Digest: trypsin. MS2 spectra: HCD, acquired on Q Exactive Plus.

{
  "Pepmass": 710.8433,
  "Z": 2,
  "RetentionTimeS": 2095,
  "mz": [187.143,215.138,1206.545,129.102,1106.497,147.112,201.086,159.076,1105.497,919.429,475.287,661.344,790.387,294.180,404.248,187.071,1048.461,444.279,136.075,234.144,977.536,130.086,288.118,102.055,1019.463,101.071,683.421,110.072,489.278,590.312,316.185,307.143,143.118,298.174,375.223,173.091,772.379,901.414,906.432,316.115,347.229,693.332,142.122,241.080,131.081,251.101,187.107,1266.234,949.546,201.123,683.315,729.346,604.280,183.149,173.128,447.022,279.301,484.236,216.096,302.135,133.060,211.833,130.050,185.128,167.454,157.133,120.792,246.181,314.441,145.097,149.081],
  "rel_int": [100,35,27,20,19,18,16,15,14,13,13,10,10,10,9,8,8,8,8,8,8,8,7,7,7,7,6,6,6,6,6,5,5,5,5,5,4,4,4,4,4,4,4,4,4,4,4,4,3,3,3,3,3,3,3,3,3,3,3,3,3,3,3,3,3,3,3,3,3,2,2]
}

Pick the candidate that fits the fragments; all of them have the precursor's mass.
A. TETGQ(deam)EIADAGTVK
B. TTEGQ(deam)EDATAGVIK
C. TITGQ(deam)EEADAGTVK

C, peptide TITGQ(deam)EEADAGTVK.

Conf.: confident
Fragment annotation:
102.055	immonium E
129.102	y1-H2O
130.086	y1-NH3
131.081	int. TG-CO
147.112	y1
159.076	int. TG
173.091	int. EA-CO
173.128	int. TV-CO
187.071	int. GQ(deam)
187.143	a2
201.086	int. EA
201.123	int. TV
215.138	b2
246.181	y2
288.118	int. TGQ(deam)
298.174	b3-H2O
316.115	int. GQ(deam)E
316.185	b3
347.229	y3
404.248	y4
475.287	y5
484.236	b5-H2O
590.312	y6
661.344	y7
772.379	y8-H2O
790.387	y8
901.414	y9-H2O
919.429	y9
1048.461	y10
1105.497	y11
1106.497	y11 isotope
1206.545	y12